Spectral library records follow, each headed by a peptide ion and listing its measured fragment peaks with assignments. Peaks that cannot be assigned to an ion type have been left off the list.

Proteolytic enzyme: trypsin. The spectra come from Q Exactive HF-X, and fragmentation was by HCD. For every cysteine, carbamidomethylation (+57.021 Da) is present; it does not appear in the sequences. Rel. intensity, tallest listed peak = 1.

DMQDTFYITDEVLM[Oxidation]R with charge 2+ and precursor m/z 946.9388
    {"mz": 879.435, "i": 1.00} <y7>
    {"mz": 1155.588, "i": 0.97} <y9>
    {"mz": 992.524, "i": 0.78} <y8>
    {"mz": 219.084, "i": 0.56} <a2>
    {"mz": 1091.589, "i": 0.55} <y9-CH4SO>
    {"mz": 815.437, "i": 0.52} <y7-CH4SO>
    {"mz": 928.522, "i": 0.49} <y8-CH4SO>
    {"mz": 101.073, "i": 0.45} <imm(Q)>
    {"mz": 1302.658, "i": 0.43} <y10>
    {"mz": 591.218, "i": 0.38} <b5>
    {"mz": 345.144, "i": 0.35} <internal QDT>
    {"mz": 175.122, "i": 0.34} <y1>
    {"mz": 375.140, "i": 0.34} <b3>
    {"mz": 663.363, "i": 0.33} <y5>
    {"mz": 247.079, "i": 0.27} <b2>
    {"mz": 778.393, "i": 0.26} <y6>
    {"mz": 435.245, "i": 0.26} <y3>
    {"mz": 720.276, "i": 0.24} <b6-H2O>
    {"mz": 573.204, "i": 0.23} <b5-H2O>
    {"mz": 1403.715, "i": 0.21} <y11>
    {"mz": 120.082, "i": 0.21} <imm(F)>
    {"mz": 1518.732, "i": 0.21} <y12>
    {"mz": 490.167, "i": 0.20} <b4>
    {"mz": 327.135, "i": 0.19} <internal QDT-H2O>
    {"mz": 534.316, "i": 0.17} <y4>
    {"mz": 322.159, "i": 0.17} <y2>
    {"mz": 136.078, "i": 0.16} <imm(Y)>
    {"mz": 738.295, "i": 0.16} <b6>
    {"mz": 901.355, "i": 0.14} <b7>
    {"mz": 1454.741, "i": 0.14} <y12-CH4SO>
P(correct): 99%